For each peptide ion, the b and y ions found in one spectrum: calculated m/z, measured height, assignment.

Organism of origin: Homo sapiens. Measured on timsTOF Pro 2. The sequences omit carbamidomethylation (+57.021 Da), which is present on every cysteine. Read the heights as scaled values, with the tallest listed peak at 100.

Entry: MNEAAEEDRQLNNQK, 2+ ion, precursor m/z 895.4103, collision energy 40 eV
375.133 | 82 = b3
446.170 | 100 = b4
890.320 | 18 = b8
1015.528 | 79 = y8
1174.479 | 18 = b10

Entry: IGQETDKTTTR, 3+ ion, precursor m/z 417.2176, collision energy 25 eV
276.167 | 26 = y2
303.682 | 12 = y5²⁺
377.214 | 69 = y3
411.719 | 27 = y7²⁺
428.214 | 12 = b4
476.241 | 57 = y8²⁺
478.262 | 44 = y4
540.270 | 17 = y9²⁺
568.781 | 100 = y10²⁺
606.357 | 31 = y5
721.384 | 36 = y6
822.432 | 18 = y7
951.474 | 6 = y8

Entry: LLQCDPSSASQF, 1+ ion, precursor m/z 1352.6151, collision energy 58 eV
630.292 | 53 = b5
723.331 | 50 = y7
727.344 | 29 = b6
814.376 | 14 = b7
838.358 | 36 = y8
901.408 | 54 = b8
972.445 | 100 = b9
998.388 | 29 = y9
1059.478 | 43 = b10
1126.447 | 16 = y10
1187.536 | 47 = b11

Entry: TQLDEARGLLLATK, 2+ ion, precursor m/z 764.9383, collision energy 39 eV
230.114 | 80 = b2
343.198 | 24 = b3
458.225 | 100 = b4
658.304 | 24 = b6
1071.652 | 65 = y10
1186.679 | 9 = y11
1299.763 | 41 = y12